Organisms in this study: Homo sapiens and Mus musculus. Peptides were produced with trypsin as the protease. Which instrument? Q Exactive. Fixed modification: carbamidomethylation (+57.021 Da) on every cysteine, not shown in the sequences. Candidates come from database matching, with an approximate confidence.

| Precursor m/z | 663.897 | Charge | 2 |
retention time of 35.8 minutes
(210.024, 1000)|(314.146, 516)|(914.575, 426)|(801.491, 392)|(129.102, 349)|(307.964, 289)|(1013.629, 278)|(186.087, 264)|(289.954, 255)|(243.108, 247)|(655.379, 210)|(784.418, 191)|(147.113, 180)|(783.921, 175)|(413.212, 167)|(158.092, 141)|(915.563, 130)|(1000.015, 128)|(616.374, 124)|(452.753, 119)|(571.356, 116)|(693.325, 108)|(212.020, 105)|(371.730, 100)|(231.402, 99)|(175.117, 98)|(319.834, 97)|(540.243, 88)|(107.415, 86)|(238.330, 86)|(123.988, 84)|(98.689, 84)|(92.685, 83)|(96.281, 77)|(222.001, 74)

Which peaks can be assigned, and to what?
y1-18 129.102
y1 147.113
a2 158.092
b2 186.087
b3 243.108
b4 314.146
b5 413.212
y12^2+ 571.356
y6 616.374
prec-17^2+ 655.379
y8 801.491
y9 914.575

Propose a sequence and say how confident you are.
NAGAVIGKGGKNIK, 99%

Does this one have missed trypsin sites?
2: after K8 and K11.

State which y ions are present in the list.
y1, y6, y8, y9 and y12.

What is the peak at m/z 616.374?
m/z: 616.374 | Ion: y6 | Description: the last 6 residues (GGKNIK), charge 1+